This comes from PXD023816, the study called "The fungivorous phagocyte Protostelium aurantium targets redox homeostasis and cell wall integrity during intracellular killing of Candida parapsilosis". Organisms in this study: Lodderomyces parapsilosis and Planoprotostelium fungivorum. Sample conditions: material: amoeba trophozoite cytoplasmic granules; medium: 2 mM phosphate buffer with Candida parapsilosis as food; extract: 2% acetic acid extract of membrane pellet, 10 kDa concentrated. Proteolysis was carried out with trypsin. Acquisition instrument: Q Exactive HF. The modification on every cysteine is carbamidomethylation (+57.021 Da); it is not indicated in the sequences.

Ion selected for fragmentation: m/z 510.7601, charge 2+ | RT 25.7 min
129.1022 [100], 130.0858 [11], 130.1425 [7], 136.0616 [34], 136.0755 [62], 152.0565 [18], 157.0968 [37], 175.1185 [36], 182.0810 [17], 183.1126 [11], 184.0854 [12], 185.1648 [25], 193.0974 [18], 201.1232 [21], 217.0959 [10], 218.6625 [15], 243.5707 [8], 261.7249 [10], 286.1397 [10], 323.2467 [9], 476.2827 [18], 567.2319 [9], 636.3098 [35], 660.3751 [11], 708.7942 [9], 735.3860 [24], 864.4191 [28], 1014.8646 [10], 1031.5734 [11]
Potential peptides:
1) GVEVCSTIR: 0.99
Error: -1.3 ppm
Share of listed intensity explained: 46%
Backbone bonds with an ion: 5 of 8
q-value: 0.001
Neutral mass: 1019.506 Da
Interpreted peaks: 129.1022 is a2 | 157.0968 is b2 | 175.1185 is y1 | 286.1397 is b3 | 476.2827 is y4 | 636.3098 is y5 | 735.3860 is y6 | 864.4191 is y7